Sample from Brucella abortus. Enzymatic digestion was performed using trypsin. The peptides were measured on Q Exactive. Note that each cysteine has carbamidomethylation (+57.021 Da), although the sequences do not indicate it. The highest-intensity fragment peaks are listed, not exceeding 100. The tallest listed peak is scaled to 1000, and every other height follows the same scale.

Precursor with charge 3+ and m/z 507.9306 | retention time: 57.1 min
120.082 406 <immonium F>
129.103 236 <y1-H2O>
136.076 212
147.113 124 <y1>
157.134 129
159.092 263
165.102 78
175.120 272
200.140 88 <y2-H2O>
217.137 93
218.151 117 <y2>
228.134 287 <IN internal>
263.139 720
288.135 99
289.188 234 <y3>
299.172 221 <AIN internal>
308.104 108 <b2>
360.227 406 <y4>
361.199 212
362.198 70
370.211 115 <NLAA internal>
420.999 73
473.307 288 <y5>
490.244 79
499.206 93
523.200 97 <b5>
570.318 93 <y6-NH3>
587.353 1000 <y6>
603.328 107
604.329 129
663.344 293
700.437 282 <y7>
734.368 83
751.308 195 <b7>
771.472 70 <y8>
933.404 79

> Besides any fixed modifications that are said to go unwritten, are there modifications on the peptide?
Negative.

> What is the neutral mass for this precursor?
In daltons, 1520.770, from (m/z − 1.00728) × 3.

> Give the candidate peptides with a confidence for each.
  FCASGLDAINLAAAK	0.99

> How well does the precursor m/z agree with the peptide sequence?
The calculated value is m/z 507.9292, and the resulting error is +2.8 ppm.

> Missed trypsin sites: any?
No missed sites.